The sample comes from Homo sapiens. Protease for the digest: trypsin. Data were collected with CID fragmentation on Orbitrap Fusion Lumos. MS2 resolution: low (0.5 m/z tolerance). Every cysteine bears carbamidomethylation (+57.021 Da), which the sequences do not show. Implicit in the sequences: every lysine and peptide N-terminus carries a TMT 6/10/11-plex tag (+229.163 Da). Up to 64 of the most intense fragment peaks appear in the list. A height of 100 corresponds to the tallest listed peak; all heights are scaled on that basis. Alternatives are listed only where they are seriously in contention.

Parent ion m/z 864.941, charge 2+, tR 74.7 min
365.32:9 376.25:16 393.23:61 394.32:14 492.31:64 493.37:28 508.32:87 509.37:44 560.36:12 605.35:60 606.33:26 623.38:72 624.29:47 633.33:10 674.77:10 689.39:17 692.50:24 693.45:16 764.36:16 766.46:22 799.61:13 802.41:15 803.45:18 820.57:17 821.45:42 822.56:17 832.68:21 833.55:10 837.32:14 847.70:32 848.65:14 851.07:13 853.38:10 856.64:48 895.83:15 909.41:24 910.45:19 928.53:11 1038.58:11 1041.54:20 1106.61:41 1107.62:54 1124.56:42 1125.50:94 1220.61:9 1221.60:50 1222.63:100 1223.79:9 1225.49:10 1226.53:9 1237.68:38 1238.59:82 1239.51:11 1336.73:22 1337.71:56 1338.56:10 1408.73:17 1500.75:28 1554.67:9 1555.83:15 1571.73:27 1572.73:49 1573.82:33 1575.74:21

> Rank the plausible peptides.
YVISQGNDDSVFR (0.99)

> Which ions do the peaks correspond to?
{"y4": 508.32, "y5": 623.38, "b2": 492.31, "b1": 393.23, "b3": 605.35, "b9": 1221.60, "y10": 1124.56, "b8": 1106.61, "y11": 1237.68, "b2 13C": 493.37, "b4": 692.50, "y8": 909.41, "y12": 1336.73, "b5-NH3": 803.45, "b5": 820.57, "b5-H2O": 802.41, "b1 13C": 394.32, "a1": 365.32, "b12": 1554.67, "y11-NH3": 1220.61}

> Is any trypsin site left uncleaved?
No missed cleavages.

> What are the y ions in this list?
y4, y5, y8, y10, y11 and y12.

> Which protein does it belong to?
Fibrillin-2 (FBN2, P35556), residues 2834 to 2846.